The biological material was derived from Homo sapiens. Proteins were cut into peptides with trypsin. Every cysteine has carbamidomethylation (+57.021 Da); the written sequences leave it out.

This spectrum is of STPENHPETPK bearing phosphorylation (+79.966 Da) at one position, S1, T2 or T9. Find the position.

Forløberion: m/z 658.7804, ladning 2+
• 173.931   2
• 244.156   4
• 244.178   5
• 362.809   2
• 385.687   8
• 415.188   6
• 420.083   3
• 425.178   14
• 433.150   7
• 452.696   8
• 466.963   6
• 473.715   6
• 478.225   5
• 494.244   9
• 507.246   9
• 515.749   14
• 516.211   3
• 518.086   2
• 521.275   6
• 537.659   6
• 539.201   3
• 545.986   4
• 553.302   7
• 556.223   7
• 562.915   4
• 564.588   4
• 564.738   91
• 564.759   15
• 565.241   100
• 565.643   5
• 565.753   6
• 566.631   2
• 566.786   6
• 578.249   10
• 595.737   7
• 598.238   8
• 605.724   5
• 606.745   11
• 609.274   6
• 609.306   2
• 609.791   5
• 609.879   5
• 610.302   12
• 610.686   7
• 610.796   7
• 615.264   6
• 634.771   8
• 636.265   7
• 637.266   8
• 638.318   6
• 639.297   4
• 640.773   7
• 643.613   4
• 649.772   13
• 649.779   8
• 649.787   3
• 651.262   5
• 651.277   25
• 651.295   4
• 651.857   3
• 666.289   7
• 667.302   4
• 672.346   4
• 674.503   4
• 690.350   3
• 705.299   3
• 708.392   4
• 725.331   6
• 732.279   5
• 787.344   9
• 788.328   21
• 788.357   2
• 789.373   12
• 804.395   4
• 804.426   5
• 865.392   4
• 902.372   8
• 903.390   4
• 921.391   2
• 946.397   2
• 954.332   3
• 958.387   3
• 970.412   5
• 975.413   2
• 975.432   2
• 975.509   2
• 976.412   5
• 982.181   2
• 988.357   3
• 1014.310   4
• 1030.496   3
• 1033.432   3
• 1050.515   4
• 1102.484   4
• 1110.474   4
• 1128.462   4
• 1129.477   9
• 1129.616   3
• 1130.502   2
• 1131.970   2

The ion evidence from y9(2+) at 564.738, y5 at 651.277 and y6 at 788.328 matches a modified T9 and not a modification on T2. A fit to y9(2+) at 564.738, y5 at 651.277 and y6 at 788.328 is obtained with T9 and not with S1. The site is T9: STPENHPET[Phospho]PK.

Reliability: 0.99
Fragment ions:
m/z 415.188: b4
m/z 425.178: y3
m/z 515.749: y9-H3PO4(2+)
m/z 516.211: y8(2+)
m/z 553.302: y5-H3PO4
m/z 556.223: y9-NH3(2+)
m/z 564.738: y9(2+)
m/z 565.241: y9(2+) 13C
m/z 606.745: y10-NH3(2+)
m/z 609.791: p-H3PO4(2+)
m/z 615.264: y10(2+)
m/z 649.772: p-H2O(2+)
m/z 651.277: y5
m/z 666.289: b6
m/z 690.350: y6-H3PO4
m/z 788.328: y6
m/z 804.395: y7-H3PO4
m/z 902.372: y7
m/z 975.413: b9-H3PO4
m/z 1030.496: y9-H3PO4
m/z 1110.474: y9-H2O
m/z 1128.462: y9